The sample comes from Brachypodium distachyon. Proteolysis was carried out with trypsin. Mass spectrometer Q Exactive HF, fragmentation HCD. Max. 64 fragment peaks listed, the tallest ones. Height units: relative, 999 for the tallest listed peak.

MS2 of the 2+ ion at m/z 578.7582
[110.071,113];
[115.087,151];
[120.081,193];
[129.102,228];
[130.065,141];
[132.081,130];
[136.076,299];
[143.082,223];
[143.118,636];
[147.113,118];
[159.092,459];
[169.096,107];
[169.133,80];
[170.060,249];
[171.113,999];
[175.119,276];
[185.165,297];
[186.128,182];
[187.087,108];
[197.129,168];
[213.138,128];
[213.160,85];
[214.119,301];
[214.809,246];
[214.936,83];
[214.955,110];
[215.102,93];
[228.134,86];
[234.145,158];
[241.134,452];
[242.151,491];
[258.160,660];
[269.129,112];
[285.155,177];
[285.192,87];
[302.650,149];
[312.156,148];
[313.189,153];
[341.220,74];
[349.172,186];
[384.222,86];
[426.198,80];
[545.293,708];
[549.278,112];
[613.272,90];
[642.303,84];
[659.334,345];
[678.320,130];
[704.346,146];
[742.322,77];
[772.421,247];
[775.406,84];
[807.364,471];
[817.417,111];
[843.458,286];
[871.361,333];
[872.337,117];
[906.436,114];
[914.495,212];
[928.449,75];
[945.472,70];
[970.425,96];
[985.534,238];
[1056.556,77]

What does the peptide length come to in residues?
Length: 9 residues.

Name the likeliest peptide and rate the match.
WVEEYM(ox)GAR
Posterior probability: 99%

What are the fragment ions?
ion	m/z
immonium Y	136.076
immonium W	159.092
y1+	175.119
a2+	258.160
y5-CH4SO+	549.278
y5+	613.272
y6-CH4SO+	678.320
y6+	742.322
y7-CH4SO+	807.364
y7+	871.361
y8-CH4SO+	906.436
y8+	970.425
Another precursor seems to contribute: VAAAALNPVDSK, charge 2, m/z 578.32; its peaks: y1+ 147.113, b2+ 171.113, y2+ 234.145, b3+ 242.151, b4+ 313.189, y3+ 349.172, b5+ 384.222, y5+ 545.293, y6+ 659.334, y7+ 772.421, y8+ 843.458, y9+ 914.495, y10+ 985.534